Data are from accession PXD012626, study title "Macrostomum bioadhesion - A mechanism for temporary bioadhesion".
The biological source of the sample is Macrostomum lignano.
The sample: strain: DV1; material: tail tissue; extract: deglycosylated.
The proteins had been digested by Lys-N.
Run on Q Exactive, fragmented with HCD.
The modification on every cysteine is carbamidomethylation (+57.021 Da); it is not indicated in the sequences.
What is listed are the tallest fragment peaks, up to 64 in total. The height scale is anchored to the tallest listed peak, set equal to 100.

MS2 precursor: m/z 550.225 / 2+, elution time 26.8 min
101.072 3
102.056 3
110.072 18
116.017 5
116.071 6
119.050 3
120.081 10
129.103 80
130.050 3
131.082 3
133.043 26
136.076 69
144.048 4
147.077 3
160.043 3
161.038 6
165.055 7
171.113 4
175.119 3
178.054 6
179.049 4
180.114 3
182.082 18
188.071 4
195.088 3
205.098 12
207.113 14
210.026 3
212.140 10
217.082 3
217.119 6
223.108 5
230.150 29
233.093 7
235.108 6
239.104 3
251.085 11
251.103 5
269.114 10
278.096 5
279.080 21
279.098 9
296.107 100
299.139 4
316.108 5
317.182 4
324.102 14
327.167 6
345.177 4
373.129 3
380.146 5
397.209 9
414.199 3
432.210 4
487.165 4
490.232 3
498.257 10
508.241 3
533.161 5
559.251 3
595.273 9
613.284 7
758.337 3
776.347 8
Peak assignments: 182.082 is y1 +Y, 269.114 is y2 +S, 397.209 is y3 +K, 498.257 is y4 +T, 613.284 is y5 +D, 776.347 is y6 +Y, 324.102 is b2 +CY, 487.165 is b3 +Y, 251.103 is y2-18, 595.273 is y5-18, 758.337 is y6-18, 133.043 is a1, 296.107 is a2, 212.140 is int. TK-18, 217.082 is int. DT, 230.150 is int. TK, 279.098 is int. YD, 317.182 is int. TKS, 327.167 is int. DTK-18, 345.177 is int. DTK, 380.146 is int. YDT, 432.210 is int. DTKS, 508.241 is int. YDTK, 136.076 is imm Y
Call: CYYDTKSY
Posterior probability: 0.99
Competing matches: none
Modified residues: only the fixed ones | Molecular formula: C49H66N10O17S | Calculated mass: 1098.4328 Da | Bond coverage: 6 of 7 | Specificity: one end was not made by the enzyme | Stretches of unproven order: C1-Y2